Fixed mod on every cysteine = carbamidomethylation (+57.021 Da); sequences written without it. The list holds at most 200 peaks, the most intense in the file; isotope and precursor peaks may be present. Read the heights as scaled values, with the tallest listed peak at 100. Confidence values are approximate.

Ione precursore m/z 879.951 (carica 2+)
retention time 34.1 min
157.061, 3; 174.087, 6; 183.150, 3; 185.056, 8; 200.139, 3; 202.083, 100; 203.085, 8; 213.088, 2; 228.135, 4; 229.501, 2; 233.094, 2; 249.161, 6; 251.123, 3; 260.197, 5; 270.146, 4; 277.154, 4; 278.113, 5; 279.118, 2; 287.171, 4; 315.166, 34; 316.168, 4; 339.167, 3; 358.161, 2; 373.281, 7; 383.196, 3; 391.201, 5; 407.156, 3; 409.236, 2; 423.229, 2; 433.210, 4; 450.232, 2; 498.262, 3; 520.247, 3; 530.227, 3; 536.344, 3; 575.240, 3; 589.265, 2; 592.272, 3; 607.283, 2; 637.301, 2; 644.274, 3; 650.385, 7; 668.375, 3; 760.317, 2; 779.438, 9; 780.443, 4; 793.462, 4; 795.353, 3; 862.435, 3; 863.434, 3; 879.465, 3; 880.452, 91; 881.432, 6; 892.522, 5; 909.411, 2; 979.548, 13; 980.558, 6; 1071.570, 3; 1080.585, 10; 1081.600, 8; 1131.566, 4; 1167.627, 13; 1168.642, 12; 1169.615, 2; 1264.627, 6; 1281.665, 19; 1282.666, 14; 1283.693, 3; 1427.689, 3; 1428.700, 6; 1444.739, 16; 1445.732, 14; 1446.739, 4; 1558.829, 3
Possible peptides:
#1 SNIYNSTSIENYLIK - confident
Monoisotopic mass: 1757.8836 Da
Explained intensity: 60%
Cleavages seen: 12 of 14
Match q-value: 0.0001
Residues whose order the peaks leave open: S1-N2, I14-K15
Peak annotations:
174.087	a2
185.056	b2-NH3
200.139	internal-NI-CO
202.083	b2
203.085	b2 iso1
228.135	internal-NI
249.161	internal-IY-CO
260.197	y2
277.154	internal-IY
278.113	internal-YN
287.171	a3
315.166	b3
316.168	b3 iso1
373.281	y3
391.201	internal-NIY
407.156	internal-ENY
536.344	y4
592.272	b5
650.385	y5
779.438	y6
780.443	y6 iso1
892.522	y7
979.548	y8
980.558	y8 iso1
1080.585	y9
1167.627	y10
1281.665	y11
1282.666	y11 iso1
1444.739	y12
1445.732	y12 iso1
1446.739	y12 iso2

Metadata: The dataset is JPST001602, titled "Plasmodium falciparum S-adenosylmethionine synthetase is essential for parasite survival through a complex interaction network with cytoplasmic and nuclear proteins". Sample conditions: organism: Plasmodium falciparum; strain: NF54; extract: streptavidin pull-down of biotinylated proteins; method: nanoLC-MS/MS Orbitrap Exploris 480 DDA positive mode. Proteins were digested with trypsin. Fragmentation | HCD.